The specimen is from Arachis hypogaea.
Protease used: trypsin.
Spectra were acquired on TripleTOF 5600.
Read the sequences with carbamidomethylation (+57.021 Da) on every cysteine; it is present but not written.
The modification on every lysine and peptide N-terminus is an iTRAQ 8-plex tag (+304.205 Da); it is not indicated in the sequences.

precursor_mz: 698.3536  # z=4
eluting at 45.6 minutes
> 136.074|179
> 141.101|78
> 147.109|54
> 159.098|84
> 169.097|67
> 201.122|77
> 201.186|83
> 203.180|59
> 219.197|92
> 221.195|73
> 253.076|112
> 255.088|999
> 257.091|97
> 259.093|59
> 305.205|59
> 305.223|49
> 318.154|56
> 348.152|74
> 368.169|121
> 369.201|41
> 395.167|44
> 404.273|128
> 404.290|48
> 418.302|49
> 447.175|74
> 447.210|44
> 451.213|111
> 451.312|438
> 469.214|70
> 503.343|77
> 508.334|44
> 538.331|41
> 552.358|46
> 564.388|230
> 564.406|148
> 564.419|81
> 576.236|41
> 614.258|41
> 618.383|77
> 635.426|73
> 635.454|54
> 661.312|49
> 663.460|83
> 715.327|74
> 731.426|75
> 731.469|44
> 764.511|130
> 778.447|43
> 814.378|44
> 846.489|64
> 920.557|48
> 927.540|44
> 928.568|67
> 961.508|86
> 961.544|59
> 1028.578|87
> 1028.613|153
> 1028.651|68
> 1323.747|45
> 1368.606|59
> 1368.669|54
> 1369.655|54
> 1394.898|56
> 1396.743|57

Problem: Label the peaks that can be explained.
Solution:
451.312: y1 +K
564.406: y2 +L
1323.747: y9
503.343: b2 +VV
618.383: b3 +N[Deamidated]
731.469: b4 +I
846.489: b5 +D
961.508: b6 +D
1368.669: b9 +YED
136.074: imm. Y

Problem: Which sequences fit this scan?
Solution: VVN[Deamidated]IDDYEDVPAYDELALK (prob. 98%)